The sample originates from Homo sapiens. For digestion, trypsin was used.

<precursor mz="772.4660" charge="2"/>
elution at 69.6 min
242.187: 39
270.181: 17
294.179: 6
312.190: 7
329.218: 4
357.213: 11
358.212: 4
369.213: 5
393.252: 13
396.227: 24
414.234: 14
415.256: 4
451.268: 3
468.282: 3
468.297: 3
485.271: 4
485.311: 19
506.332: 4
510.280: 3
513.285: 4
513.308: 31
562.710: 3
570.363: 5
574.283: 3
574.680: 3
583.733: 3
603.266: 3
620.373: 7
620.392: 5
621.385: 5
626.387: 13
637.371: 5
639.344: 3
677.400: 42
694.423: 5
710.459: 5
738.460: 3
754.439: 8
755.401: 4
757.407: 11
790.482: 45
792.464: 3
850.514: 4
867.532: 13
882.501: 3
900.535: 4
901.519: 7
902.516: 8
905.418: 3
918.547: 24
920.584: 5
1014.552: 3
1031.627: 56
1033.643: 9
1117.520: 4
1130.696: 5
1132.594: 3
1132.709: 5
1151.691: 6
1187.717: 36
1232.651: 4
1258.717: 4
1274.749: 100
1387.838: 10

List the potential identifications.
(+57.02)-VISGVLQLGNIVFK
Chance of being right: 85%
Other candidates: none

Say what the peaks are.
  294.179 y2
  393.252 y3
  506.332 y4
  620.373 y5
  677.400 y6
  790.482 y7
  918.547 y8
  1031.627 y9
  1130.696 y10
  1187.717 y11
  1274.749 y12
  1387.838 y13
  694.423 y13^2
  270.181 b2
  357.213 b3
  414.234 b4
  513.308 b5
  626.387 b6
  754.439 b7
  867.532 b8
  1151.691 b11
  901.519 y8-NH3
  451.268 y8-NH3^2
  396.227 b4-H2O
  850.514 b8-NH3
  242.187 a2
  329.218 a3
  485.311 a5

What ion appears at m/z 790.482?
At m/z 790.482 the ion is y7, which denotes the last 7 residues (LGNIVFK), charge 1+.

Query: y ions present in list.
y2, y3, y4, y5, y6, y7, y8, y9, y10, y11, y12 and y13.